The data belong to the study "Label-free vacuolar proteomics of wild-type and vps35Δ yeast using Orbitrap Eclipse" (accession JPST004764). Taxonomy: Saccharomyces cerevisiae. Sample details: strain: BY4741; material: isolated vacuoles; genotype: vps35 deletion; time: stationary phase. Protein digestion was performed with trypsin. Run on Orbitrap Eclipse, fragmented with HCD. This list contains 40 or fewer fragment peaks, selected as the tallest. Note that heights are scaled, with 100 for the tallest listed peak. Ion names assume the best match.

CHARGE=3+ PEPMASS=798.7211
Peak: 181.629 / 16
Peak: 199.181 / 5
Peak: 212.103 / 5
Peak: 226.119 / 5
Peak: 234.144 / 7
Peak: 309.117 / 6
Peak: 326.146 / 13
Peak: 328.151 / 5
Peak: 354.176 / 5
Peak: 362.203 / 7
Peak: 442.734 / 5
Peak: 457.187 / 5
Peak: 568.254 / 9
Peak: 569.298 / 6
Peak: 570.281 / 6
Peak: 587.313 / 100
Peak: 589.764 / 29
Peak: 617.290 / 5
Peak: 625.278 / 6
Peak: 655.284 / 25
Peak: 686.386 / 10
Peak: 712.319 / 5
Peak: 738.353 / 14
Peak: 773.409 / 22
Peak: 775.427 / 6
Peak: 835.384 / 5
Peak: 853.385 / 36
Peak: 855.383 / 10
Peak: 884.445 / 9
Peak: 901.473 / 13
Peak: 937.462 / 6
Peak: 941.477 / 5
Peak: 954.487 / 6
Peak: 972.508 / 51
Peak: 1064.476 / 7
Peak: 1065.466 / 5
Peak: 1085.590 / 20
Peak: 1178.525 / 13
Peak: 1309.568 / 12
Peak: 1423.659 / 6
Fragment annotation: y2 at 234.144, y3 at 362.203, y5 at 587.313, y6 at 686.386, y7 at 773.409, y8 at 901.473, y9 at 972.508, y10 at 1085.590, b5 at 568.254, b6 at 625.278, b7 at 738.353, b8 at 853.385, b10 at 1064.476, b11 at 1178.525, b11^2 at 589.764, b12 at 1309.568, b12^2 at 655.284, y5-H2O at 569.298, y5-NH3 at 570.281, y8-NH3 at 884.445, y9-H2O at 954.487, b8-H2O at 835.384, int(PN) at 212.103, int(PQ) at 226.119, int(PNN) at 326.146, int(PQQ) at 354.176, int(PNNM) at 457.187
Best match: MAHDLGLDPNNMIAQSVPQQSK
Estimated confidence: confident, 99%
Other possibilities: none
Monoisotopic mass: 2393.1468 Da
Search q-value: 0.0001
Neutral mass: 2393.141 Da
Residues whose order the peaks leave open: M1-L5, P9-N10, P18-Q19, S21-K22